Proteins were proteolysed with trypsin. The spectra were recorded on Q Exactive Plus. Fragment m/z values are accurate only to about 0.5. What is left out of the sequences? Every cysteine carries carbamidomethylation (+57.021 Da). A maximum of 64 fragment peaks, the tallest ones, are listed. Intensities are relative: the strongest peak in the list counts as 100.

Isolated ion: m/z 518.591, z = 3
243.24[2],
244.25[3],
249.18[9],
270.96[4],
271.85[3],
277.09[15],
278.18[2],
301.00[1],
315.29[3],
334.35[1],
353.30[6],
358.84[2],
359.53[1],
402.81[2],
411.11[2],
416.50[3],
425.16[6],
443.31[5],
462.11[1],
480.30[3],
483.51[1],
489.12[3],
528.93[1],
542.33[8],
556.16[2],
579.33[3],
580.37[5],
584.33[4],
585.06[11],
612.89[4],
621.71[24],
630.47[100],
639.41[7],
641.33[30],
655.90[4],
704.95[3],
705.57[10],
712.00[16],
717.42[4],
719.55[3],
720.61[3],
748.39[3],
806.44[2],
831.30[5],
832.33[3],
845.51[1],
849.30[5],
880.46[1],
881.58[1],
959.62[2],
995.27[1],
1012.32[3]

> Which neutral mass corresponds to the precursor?
The expression (m/z − 1.00728) × 3 evaluates to 1552.751 Da.

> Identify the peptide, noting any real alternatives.
IYGGADNGTYVQAPK, probability 99%

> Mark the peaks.
- 244.25: y2
- 249.18: a2
- 277.09: b2
- 315.29: y3
- 353.30: y6 2+
- 443.31: y4
- 542.33: y5
- 630.47: y13-H2O 2+
- 639.41: y13 2+
- 655.90: b13 2+
- 705.57: y6
- 712.00: y14-H2O 2+
- 748.39: b8
- 806.44: y7
- 849.30: b9
- 1012.32: b10